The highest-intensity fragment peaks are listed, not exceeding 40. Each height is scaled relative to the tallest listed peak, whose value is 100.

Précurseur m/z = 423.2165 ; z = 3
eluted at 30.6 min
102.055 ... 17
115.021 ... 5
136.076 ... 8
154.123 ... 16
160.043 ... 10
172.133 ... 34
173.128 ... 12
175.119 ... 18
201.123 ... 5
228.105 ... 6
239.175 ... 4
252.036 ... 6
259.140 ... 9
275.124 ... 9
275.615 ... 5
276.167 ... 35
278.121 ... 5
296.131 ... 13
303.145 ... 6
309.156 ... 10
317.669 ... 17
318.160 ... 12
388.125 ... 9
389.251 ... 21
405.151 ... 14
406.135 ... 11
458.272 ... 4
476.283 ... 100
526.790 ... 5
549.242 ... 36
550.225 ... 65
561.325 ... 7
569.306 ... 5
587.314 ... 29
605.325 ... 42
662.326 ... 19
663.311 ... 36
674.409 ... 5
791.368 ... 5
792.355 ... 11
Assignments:
175.119,y1 +R
276.167,y2 +T
389.251,y3 +L
476.283,y4 +S
605.325,y5 +E
549.242,b4
275.124,b4^2+
662.326,b5 +L
791.368,b6 +E
259.140,y2-17
458.272,y4-18
587.314,y5-18
303.145,b2-17
173.128,SL-28 internal
201.123,SL internal
102.055,immonium E
136.076,immonium Y
Likeliest peptide: YRNDLESLTR selected as M+1 [possible]; YRN(deam)DLESLTR [unlikely]
The 1 Da shift has two readings: isotope or deamidation.
Organism: Caenorhabditis elegans

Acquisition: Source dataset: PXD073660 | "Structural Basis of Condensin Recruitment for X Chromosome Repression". Origin (species): Caenorhabditis elegans. Sample conditions: treatment: BS3 cross-linking; dose: 0.5 mM BS3; extract: in-gel trypsin digest of cross-linked bands. The digest was prepared with trypsin. The spectra were recorded on Orbitrap Ascend.